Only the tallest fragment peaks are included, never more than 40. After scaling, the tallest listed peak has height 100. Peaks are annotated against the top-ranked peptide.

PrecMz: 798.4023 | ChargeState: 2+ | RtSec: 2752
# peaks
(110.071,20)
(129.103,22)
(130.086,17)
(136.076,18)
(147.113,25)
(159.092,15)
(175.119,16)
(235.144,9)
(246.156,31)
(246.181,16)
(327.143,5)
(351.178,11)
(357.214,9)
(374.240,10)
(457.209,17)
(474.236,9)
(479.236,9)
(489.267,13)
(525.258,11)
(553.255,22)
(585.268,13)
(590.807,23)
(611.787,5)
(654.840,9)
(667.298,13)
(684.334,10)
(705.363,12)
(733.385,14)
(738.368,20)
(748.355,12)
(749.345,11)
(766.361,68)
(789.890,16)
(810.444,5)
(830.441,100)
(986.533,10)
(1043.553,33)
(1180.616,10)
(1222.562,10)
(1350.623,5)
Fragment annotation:
147.113 y1 +K
246.181 y2 +V
374.240 y3 +Q
489.267 y4 +D
733.385 y6 +PF
830.441 y7 +P
986.533 y9 +GV
1043.553 y10 +G
1180.616 y11 +H
590.807 y11^2+
654.840 y13^2+ +GA
705.363 y14^2+ +T
553.255 b5
667.298 b7 +GG
766.361 b8 +V
1222.562 b12
611.787 b12^2+
1350.623 b13 +Q
129.103 y1-18
130.086 y1-17
357.214 y3-17
327.143 b3-18
748.355 b8-18
525.258 a5
738.368 a8
789.890 p-17^2+
351.178 internal HGGV
457.209 internal PPFD
585.268 internal PPFDQ
684.334 internal PPFDQV
110.071 imm(H)
159.092 imm(W)
Putative IDs:
1. WTGAHGGVPPFDQVK, probability 0.99
Modifications: none
Chemical formula: C74H106N20O20
Mass error: +0.5 ppm
Protein: Peptidyl-dipeptidase Dcp (dcp, Q1DA16)
Precursor neutral mass: 1594.790 Da
Residues whose order the peaks leave open: G3-A4, P10-F11

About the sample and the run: Sample organism: Myxococcus xanthus DK 1622. Sample details: strain: DK1622 derivative. Digestion enzyme: trypsin. Which instrument? Q Exactive.